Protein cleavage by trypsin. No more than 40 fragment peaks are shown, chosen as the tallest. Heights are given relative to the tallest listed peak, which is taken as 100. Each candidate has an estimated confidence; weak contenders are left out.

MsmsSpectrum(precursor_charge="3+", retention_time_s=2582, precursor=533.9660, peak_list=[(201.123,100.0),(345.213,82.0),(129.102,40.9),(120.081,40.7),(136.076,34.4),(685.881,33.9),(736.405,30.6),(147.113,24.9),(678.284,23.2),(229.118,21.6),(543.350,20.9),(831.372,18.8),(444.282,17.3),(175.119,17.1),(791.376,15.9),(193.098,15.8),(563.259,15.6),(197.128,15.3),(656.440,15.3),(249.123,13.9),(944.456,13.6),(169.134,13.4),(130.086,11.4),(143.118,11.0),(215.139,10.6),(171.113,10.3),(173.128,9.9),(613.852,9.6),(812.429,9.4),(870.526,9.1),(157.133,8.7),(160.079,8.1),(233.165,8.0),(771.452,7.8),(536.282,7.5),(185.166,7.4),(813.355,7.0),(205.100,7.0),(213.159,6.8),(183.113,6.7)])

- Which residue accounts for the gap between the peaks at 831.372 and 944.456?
  Between the peaks lies a gap of 113.084, matching leucine or isoleucine (L/I), for which the residue mass is 113.084.

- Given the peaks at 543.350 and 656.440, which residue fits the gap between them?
  The residue mass of leucine or isoleucine (L/I) is 113.084, which matches the gap of 113.090.

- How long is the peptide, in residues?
  It contains 14 residues.

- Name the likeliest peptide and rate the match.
    DLTEDKEIIVVPTK, 99%

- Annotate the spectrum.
  201.123 = a2; 345.213 = y3; 129.102 = y1-H2O; 147.113 = y1; 229.118 = b2; 543.350 = y5; 831.372 = b7; 444.282 = y4; 197.128 = int VP; 656.440 = y6; 944.456 = b8; 169.134 = int VP-CO; 130.086 = y1-NH3; 215.139 = int LT; 185.166 = int IV-CO; 813.355 = b7-H2O; 213.159 = int IV

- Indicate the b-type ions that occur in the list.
  b2, b7 and b8.

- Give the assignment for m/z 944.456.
  The peak at m/z 944.456 is the ion b8, which here means the first 8 residues (DLTEDKEI), charge 1+.

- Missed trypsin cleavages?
  No cut occurred after K6, so the count is 1.

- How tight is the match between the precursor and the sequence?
  Using the theoretical m/z of 533.9662, one obtains an error of -0.3 ppm.